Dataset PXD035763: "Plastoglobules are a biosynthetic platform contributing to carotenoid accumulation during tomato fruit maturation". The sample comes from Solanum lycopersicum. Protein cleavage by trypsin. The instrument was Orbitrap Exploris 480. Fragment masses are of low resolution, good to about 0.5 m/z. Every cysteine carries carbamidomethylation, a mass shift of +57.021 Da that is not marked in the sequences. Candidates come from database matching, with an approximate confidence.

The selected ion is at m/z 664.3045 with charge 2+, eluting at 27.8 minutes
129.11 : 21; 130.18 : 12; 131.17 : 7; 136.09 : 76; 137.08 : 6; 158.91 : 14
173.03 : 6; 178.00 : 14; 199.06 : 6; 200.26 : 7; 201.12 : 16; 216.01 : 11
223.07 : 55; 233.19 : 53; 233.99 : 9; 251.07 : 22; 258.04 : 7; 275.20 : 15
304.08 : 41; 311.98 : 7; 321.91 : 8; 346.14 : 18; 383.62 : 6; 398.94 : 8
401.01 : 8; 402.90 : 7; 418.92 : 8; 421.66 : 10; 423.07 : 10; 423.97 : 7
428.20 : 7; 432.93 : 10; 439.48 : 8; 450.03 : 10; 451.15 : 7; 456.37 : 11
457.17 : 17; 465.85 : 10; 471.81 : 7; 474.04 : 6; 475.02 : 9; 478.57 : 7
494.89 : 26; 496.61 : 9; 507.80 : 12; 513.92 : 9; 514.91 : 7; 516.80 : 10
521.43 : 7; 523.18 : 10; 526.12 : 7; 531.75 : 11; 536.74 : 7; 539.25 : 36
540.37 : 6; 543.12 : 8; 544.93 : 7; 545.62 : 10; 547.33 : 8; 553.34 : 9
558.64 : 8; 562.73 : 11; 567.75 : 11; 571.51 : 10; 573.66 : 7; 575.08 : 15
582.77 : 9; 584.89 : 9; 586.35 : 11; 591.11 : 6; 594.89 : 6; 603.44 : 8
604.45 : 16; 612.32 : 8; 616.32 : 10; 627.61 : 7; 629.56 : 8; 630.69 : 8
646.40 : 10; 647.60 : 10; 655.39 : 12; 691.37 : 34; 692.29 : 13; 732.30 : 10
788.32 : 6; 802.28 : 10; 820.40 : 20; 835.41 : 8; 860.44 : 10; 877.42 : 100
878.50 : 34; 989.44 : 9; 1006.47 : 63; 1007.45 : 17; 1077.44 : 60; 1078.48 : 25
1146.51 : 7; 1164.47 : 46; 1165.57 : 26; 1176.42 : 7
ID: YSAEGESEEAKK
Reliability: high, 99%
PTMs: none | Chemical formula: C55H86N14O24 | Monoisotopic mass: 1326.5939 Da | Cleavages seen: 8 of 11 | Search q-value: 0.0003 | Order taken from the database: E8-A10
Fragment matches: y(1)-H2O 129.11, a(2) 223.07, b(2)-H2O 233.19, b(2) 251.07, y(2) 275.20, b(3)-H2O 304.08, y(3) or y(6)^2 346.14, b(4) 451.15, y(10)^2 539.25, y(5)-H2O 586.35, y(5) 604.45, parent-H2O^2 655.39, y(6) 691.37, y(6)+i 692.29, y(7) 820.40, b(8)-H2O 835.41, y(8)-NH3 860.44, y(8) 877.42, y(8)+i 878.50, y(9)-NH3 989.44, y(9) 1006.47, y(9)+i 1007.45, y(10) 1077.44, y(10)+i 1078.48, y(11)-H2O 1146.51, y(11) 1164.47, y(11)+i 1165.57